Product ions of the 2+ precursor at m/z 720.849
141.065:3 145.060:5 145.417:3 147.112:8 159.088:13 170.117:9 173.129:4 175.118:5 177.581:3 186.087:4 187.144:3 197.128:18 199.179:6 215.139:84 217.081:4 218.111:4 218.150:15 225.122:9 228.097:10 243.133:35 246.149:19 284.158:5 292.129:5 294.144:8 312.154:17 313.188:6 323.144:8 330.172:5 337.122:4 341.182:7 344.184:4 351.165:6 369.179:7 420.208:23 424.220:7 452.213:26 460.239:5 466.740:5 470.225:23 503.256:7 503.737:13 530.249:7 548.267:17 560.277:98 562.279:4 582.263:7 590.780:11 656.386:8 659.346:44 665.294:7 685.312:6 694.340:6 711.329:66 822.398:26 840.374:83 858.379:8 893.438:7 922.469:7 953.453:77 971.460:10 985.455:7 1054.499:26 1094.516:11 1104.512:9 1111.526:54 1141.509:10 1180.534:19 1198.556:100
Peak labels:
145.060 int(SG)
147.112 y1
215.139 a2
218.150 y2
225.122 b2-H2O
243.133 b2
292.129 int(YQ)
312.154 b3-H2O
344.184 int(TLE)
369.179 b4-H2O
420.208 y4
470.225 b5-H2O
548.267 y5
590.780 y11-H2O++
711.329 y6
840.374 y7
953.453 y8
1054.499 y9
1111.526 y10
1198.556 y11
Possible identities:
#1 ELSGTLEYQSDAK | 99%
Modified residues: none
Monoisotopic mass: 1439.6780 Da
Share of listed intensity explained: 56%
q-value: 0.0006
Observed mass: 1439.683 Da
Order not fixed by the main ion series: E1-L2, S10-D11

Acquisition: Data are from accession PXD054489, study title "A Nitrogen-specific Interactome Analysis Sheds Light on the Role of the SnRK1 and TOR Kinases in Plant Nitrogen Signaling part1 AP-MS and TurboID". The specimen is from Arabidopsis thaliana. Peptides were generated by digestion with trypsin. For these measurements the instrument was Q Exactive.